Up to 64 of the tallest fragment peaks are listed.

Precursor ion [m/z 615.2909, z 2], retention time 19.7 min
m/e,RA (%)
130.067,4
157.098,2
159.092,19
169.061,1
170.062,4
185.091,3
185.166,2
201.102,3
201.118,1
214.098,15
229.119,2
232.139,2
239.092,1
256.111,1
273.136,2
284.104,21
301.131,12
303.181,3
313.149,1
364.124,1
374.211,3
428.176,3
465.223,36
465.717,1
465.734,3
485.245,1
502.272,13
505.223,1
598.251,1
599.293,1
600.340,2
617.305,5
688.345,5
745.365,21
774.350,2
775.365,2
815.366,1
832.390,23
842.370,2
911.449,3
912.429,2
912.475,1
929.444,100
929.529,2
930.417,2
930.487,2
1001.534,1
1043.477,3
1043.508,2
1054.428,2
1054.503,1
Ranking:
1. WNPSGADQAAGR [almost certain, 99%]
Elemental formula: C51H76N18O18
Monoisotopic mass: 1228.5585 Da
Explained intensity: 82%
Backbone bonds with an ion: 10 of 11
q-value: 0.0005
Neutral mass: 1228.567 Da
Assignments: 929.444: y10+, 465.223: y10++, 832.390: y9+, 284.104: b2-NH3+, 745.365: y8+, 159.092: immonium W, 502.272: y5+, 301.131: b2+, 617.305: y6+, 688.345: y7+, 185.091: internal PS, 911.449: y10-H2O+, 1043.477: y11+, 374.211: y4+, 303.181: y3+, 428.176: internal PSGAD, 273.136: a2+, 912.429: y10-NH3+, 157.098: internal PS-CO, 232.139: y2+, 313.149: internal PSGA, 485.245: y5-NH3+, 599.293: y6-H2O+, 815.366: y9-NH3+

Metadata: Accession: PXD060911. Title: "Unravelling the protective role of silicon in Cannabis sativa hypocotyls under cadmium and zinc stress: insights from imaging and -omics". Sample organism: Cannabis sativa. The peptides result from digestion with trypsin. These are CID spectra acquired on TripleTOF 6600.